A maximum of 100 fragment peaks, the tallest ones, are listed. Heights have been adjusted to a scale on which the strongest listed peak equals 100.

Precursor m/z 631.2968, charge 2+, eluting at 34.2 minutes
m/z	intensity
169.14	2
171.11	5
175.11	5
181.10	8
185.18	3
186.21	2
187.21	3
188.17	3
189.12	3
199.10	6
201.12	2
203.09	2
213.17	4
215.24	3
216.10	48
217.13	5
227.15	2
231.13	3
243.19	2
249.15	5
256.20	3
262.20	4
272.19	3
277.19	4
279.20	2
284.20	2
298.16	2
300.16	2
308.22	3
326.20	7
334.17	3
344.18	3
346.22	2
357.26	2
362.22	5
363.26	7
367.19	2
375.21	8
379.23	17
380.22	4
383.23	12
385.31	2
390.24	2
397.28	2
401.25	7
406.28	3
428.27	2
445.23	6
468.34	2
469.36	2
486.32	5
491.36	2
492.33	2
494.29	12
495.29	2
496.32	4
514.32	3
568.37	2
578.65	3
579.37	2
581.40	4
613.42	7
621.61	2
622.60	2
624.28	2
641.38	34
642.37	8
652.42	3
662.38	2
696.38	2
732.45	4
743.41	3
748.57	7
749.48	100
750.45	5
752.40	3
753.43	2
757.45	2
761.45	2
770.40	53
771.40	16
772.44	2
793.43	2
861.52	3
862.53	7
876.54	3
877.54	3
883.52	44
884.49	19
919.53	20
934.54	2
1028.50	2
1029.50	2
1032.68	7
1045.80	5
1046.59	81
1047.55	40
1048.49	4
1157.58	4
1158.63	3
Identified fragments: 175.11 y1; 199.10 b2-17; 216.10 b2; 262.20 y2; 346.22 y3-17; 362.22 b3-17; 363.26 y3; 379.23 b3; 380.22 b3 13C; 492.33 b4; 494.29 y4; 495.29 y4 13C; 641.38 y5; 642.37 y5 13C; 752.40 y6-18; 770.40 y6; 771.40 y6 13C; 883.52 y7; 884.49 y7 13C; 1028.50 y8-18; 1046.59 y8; 1047.55 y8 13C; 1157.58 y9-17; 1158.63 y9-17 13C
Peptide: SQYLEFMTSR
Conf.: 99%
Other candidates: n/a
Formula: C55H84N14O18S
Calculated mass: 1260.5809 Da
Precursor mass error: -1.4 ppm
Intensity explained: 53%
Bond coverage: 8 of 9
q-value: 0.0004
Order not shown by the fragments: S1-Q2

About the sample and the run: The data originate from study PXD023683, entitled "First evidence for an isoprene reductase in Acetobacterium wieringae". Pooled cell aggregates bead-beaten, 30 kDa filter washed, FASP with DTT/iodoacetamide and trypsin; nanoLC C18 30 min gradient, Orbitrap Fusion Lumos positive ESI data-dependent acquisition, label-free. Sample conditions: organism: enrichment culture (Acetobacterium wieringae and Comamonas sp.); material: cells; medium: H2/bicarbonate minimal medium; treatment: no isoprene; time: 10 days. The digestion used trypsin. The fragmentation method was HCD, and the measurements were made on Orbitrap Fusion Lumos. MS2 resolution: low (0.5 m/z tolerance).